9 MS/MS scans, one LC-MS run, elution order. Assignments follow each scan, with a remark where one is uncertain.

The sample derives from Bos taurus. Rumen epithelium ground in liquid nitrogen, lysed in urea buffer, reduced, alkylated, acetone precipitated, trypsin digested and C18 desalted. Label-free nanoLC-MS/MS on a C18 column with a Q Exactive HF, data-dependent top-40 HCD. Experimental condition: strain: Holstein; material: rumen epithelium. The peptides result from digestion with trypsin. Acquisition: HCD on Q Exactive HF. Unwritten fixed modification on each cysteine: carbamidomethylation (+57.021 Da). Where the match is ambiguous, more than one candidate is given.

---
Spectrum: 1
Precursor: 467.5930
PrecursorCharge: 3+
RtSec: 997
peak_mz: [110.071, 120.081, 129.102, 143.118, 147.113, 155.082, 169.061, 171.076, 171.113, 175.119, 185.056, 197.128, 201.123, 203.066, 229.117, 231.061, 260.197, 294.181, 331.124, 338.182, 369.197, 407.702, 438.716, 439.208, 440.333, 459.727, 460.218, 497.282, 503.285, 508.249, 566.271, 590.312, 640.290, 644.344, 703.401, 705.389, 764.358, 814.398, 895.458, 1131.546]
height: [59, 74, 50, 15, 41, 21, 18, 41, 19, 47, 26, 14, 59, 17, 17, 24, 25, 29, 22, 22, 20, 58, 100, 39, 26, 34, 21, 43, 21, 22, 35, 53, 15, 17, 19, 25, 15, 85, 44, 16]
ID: LGVVHPSLADGAHK, 90%
PTMs: none | Precursor neutral mass: 1399.757 Da
Annotation: 147.113 (y1), 895.458 (y9), 644.344 (y13^2), 171.113 (b2), 129.102 (y1-H2O), 338.182 (y3-NH3), 508.249 (y10-NH3^2), 143.118 (a2), 110.071 (imm H)

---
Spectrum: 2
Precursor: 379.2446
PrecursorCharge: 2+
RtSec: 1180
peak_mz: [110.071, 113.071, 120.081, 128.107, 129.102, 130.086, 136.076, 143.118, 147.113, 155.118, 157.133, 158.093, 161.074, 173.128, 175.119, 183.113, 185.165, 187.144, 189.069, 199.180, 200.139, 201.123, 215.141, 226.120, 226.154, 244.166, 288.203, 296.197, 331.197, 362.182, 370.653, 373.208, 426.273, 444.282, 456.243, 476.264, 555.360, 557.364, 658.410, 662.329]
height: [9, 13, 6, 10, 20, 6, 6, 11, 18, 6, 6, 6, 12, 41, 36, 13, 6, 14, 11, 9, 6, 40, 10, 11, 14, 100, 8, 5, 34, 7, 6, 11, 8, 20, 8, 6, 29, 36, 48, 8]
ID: VTILSPK, 99%
PTMs: none | Precursor neutral mass: 756.475 Da
Annotation: 147.113 (y1), 244.166 (y2), 331.197 (y3), 444.282 (y4), 557.364 (y5), 658.410 (y6), 201.123 (b2), 129.102 (y1-H2O), 130.086 (y1-NH3), 226.154 (y2-H2O), 426.273 (y4-H2O), 183.113 (b2-H2O), 296.197 (b3-H2O), 173.128 (a2)

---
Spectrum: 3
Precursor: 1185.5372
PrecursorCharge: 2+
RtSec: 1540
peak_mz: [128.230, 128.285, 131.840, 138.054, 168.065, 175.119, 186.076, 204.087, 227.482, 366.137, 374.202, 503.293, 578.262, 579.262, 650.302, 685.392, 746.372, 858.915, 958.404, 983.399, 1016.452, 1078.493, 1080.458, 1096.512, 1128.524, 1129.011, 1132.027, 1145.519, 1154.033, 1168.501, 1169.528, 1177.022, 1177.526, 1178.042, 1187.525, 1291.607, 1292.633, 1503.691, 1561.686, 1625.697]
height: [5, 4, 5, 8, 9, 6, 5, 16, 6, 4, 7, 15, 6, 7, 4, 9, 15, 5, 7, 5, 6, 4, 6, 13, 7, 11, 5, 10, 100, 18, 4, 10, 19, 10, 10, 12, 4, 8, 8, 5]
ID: NNYATM[Oxidation]RPDSTEIDQDTINR, 90%
PTMs: oxidation on M6 | Precursor neutral mass: 2369.060 Da
Annotation: 175.119 (y1), 503.293 (y4), 746.372 (y6), 1291.607 (y11), 1503.691 (y13), 1128.524 (y19^2), 1096.512 (y19-CH4SO^2), 1177.022 (parent-NH3^2), 1177.526 (parent-NH3^2 isotope)

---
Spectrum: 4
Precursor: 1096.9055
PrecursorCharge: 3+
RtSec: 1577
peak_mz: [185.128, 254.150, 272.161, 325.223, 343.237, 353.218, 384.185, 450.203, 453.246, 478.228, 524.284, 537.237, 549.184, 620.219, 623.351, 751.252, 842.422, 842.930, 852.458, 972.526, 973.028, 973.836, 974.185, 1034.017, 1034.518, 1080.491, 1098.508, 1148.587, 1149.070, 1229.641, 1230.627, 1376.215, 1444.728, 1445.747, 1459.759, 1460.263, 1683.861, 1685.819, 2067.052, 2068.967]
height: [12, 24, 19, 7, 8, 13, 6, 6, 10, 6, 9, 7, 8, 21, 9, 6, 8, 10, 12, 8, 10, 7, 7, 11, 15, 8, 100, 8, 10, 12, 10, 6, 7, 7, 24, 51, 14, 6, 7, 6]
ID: LASVPAGGAVAVSAAPGSAAPAAGSAPAAAEEKKEEK, 60%
Precursor neutral mass: 3287.695 Da
Annotation: 1229.641 (y11), 1444.728 (y14), 1683.861 (y17), 842.422 (y17^2), 2067.052 (y22), 1034.017 (y22^2), 1148.587 (y25^2), 1459.759 (y33^2), 185.128 (b2), 272.161 (b3), 254.150 (b3-H2O), 353.218 (b4-H2O), 1445.747 (b18-H2O), 453.246 (int PAGGAV), 842.930 (y17^2 isotope), 1034.518 (y22^2 isotope), 1460.263 (y33^2 isotope)

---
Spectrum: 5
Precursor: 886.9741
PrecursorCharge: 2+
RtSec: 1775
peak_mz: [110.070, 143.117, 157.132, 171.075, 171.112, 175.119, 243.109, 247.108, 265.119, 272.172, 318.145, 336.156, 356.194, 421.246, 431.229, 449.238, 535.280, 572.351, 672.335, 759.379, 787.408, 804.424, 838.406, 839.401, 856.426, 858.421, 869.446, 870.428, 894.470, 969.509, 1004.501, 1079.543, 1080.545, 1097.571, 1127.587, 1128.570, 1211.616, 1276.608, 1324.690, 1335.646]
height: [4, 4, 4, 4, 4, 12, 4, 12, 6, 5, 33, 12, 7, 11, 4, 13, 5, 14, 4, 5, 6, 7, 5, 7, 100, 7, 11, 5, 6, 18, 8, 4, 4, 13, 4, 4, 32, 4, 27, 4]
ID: YTAILNQIPSHSSSVR, 99%
PTMs: none | Precursor neutral mass: 1771.934 Da
Annotation: 175.119 (y1), 535.280 (y5), 672.335 (y6), 759.379 (y7), 856.426 (y8), 969.509 (y9), 1097.571 (y10), 1211.616 (y11), 1324.690 (y12), 265.119 (b2), 336.156 (b3), 449.238 (b4), 804.424 (b7), 838.406 (y8-H2O), 839.401 (y8-NH3), 1079.543 (y10-H2O), 1080.545 (y10-NH3), 247.108 (b2-H2O), 318.145 (b3-H2O), 431.229 (b4-H2O), 787.408 (b7-NH3), 421.246 (a4), 243.109 (int NQ), 356.194 (int LNQ), 110.070 (imm H)

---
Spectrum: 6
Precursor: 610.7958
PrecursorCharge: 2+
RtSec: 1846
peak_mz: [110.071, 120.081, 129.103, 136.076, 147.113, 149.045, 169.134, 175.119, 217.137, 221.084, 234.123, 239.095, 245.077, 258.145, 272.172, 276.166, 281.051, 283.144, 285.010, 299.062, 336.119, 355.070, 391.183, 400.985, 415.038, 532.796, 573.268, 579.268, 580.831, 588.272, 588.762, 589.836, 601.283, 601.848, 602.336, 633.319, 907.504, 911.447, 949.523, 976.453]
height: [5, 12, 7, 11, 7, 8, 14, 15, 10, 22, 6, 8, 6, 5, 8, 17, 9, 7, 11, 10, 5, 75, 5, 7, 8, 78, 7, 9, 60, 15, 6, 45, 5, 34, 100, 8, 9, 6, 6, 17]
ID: LMDEVIEDTR, 90%
PTMs: none | Precursor neutral mass: 1219.577 Da
Annotation: 175.119 (y1), 276.166 (y2), 633.319 (y5), 976.453 (y8), 588.272 (b5), 217.137 (a2)

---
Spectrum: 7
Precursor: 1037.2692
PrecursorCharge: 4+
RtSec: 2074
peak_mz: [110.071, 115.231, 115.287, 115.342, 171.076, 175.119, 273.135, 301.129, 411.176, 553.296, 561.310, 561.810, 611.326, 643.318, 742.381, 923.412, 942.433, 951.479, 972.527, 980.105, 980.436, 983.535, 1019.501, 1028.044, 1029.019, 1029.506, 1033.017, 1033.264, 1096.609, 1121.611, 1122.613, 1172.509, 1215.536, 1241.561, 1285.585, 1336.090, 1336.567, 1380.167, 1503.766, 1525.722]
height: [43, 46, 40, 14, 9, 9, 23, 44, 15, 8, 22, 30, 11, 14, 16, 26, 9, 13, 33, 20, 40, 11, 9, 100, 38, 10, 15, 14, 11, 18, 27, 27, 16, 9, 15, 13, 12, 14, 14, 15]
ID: HYQTLVIQLPGHPQHQTVTTTEITHLGTCQDVNHNK, 90%
PTMs: only the fixed ones | Precursor neutral mass: 4145.048 Da
Annotation: 611.326 (y5), 1172.509 (y10), 1285.585 (y11), 1380.167 (y24^2), 1525.722 (y27^2), 301.129 (b2), 643.318 (b5), 742.381 (b6), 983.535 (b8), 1096.609 (b9), 411.176 (b3-H2O), 273.135 (a2), 1033.017 (parent-NH3^4), 110.071 (imm H), 1033.264 (parent-NH3^4 isotope)

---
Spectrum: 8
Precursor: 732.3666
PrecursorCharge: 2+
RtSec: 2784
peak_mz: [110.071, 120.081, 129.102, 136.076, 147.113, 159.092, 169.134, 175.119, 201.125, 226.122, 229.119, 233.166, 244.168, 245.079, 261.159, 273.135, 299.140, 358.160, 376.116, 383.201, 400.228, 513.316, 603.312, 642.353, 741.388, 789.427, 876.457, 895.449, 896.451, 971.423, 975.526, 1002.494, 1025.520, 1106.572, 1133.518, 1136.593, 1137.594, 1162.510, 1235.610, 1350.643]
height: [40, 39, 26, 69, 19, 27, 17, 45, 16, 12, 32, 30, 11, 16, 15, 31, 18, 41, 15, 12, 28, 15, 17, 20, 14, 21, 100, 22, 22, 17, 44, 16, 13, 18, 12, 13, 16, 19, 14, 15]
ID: IDEMVSFELPQR, 99%
PTMs: none | Precursor neutral mass: 1462.719 Da
Annotation: 175.119 (y1), 400.228 (y3), 513.316 (y4), 642.353 (y5), 789.427 (y6), 876.457 (y7), 975.526 (y8), 1106.572 (y9), 1235.610 (y10), 1350.643 (y11), 229.119 (b2), 358.160 (b3), 383.201 (y3-NH3), 201.125 (a2), 245.079 (int DE), 376.116 (int DEM), 120.081 (imm F)

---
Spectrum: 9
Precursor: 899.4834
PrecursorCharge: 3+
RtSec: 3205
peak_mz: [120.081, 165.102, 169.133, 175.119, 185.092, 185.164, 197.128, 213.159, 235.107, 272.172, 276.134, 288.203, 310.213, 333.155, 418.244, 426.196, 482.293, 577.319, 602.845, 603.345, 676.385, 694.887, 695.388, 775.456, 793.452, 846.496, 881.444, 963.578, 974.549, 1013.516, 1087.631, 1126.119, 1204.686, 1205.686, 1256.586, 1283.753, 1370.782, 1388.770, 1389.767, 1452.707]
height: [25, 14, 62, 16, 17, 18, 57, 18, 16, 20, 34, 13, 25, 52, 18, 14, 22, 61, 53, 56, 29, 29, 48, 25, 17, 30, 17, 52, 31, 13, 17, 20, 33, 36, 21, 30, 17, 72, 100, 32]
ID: FQGLPEGVQEGLASPVLQAVVPAHPR, 99%
PTMs: none | Precursor neutral mass: 2695.428 Da
Annotation: 175.119 (y1), 272.172 (y2), 577.319 (y5), 676.385 (y6), 775.456 (y7), 846.496 (y8), 974.549 (y9), 1087.631 (y10), 1283.753 (y12), 1370.782 (y13), 1126.119 (y22^2), 276.134 (b2), 333.155 (b3), 120.081 (imm F)
Probable second peptide in the scan: LVPVPSPGSPPPLVVWR, charge 2, m/z 899.03; its peaks: 213.159 (b2), 310.213 (b3), 963.578 (y8), 1204.686 (y11), 1388.770 (y13)